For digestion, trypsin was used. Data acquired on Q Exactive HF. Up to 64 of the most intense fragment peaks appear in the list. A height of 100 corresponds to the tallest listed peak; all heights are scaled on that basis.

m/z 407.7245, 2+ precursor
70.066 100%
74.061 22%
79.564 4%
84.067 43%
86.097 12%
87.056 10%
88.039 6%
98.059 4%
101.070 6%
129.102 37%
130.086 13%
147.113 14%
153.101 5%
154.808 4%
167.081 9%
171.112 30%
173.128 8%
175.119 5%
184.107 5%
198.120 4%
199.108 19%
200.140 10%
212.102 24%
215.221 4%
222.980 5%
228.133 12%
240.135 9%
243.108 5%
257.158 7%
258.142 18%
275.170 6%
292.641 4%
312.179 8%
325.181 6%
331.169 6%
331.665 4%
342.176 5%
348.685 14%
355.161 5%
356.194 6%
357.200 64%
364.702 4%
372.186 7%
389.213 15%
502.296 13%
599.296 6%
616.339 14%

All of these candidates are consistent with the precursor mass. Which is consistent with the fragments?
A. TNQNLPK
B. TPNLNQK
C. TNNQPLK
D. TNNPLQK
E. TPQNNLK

Choice B (TPNLNQK). Matches among the b and y ions: 2 for A, 7 for B, 2 for C, 3 for D and 4 for E.

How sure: very strong, 99%
What each peak is: 147.113: y1 +K; 275.170: y2 +Q; 389.213: y3 +N; 502.296: y4 +L; 616.339: y5 +N; 357.200: y6++ +P; 199.108: b2 +TP; 129.102: y1-H2O; 130.086: y1-NH3; 258.142: y2-NH3; 372.186: y3-NH3; 348.685: y6-NH3++; 74.061: a1; 171.112: a2; 184.107: internal-PN-CO; 200.140: internal-NL-CO; 212.102: internal-PN; 228.133: internal-NL; 243.108: internal-NQ; 342.176: internal-NLN; 356.194: internal-LNQ; 70.066: immonium P; 86.097: immonium L/I; 87.056: immonium N; 101.070: immonium Q